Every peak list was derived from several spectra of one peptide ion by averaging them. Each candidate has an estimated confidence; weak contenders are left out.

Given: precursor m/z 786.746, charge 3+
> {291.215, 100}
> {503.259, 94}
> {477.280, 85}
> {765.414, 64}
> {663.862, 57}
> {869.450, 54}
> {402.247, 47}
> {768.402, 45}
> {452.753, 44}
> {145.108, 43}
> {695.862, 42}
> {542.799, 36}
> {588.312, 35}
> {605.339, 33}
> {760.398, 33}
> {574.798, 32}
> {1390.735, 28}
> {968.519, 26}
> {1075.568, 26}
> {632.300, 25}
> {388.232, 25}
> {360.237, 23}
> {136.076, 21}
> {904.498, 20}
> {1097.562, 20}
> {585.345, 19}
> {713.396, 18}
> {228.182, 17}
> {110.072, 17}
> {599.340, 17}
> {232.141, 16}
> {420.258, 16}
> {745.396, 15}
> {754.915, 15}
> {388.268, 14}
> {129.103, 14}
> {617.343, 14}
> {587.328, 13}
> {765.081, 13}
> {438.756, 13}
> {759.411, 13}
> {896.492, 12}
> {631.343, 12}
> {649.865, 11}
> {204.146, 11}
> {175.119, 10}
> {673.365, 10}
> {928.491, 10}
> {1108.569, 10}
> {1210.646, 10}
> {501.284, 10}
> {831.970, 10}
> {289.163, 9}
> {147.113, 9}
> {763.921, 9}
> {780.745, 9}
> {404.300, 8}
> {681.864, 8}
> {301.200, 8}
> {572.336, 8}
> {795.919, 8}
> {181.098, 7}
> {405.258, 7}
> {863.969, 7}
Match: (itraq4)-SGVDEK(itraq4)PM(ox)IEVTYQGEK(itraq4)
Est. probability: 0.99
PTMs: an iTRAQ 4-plex tag on the N-terminus, an iTRAQ 4-plex tag on K6, oxidation on M8 and an iTRAQ 4-plex tag on K17
Elemental formula: C94[13C]9H168N23[15N]3O34S
Bonds covered: 16 of 16
Order not shown by the fragments: none
Peak identities: 291.215 (y1), 503.259 (b4), 477.280 (y3), 765.414 (precursor-64^3), 869.450 (y6), 402.247 (y2-18), 768.402 (y5), 452.753 (b6^2), 145.108 (cleaved tag), 695.862 (b10^2), 588.312 (y4-17), 605.339 (y4), 574.798 (b8^2), 1390.735 (y11-64), 968.519 (y7), 632.300 (b5), 388.232 (b3), 360.237 (a3), 136.076 (imm Y), 904.498 (b6), 1097.562 (y8), 232.141 (b1), 420.258 (y2), 745.396 (b11^2), 587.328 (y4-18), 896.492 (y13-64^2), 631.343 (b9^2), 204.146 (a1), 928.491 (y13^2), 1210.646 (y9), 501.284 (b7^2), 831.970 (y12-64^2), 289.163 (b2), 780.745 (precursor-18^3), 795.919 (b12^2), 863.969 (y12^2)

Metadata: Sample: Plasmodium falciparum. Fragmentation was carried out by HCD.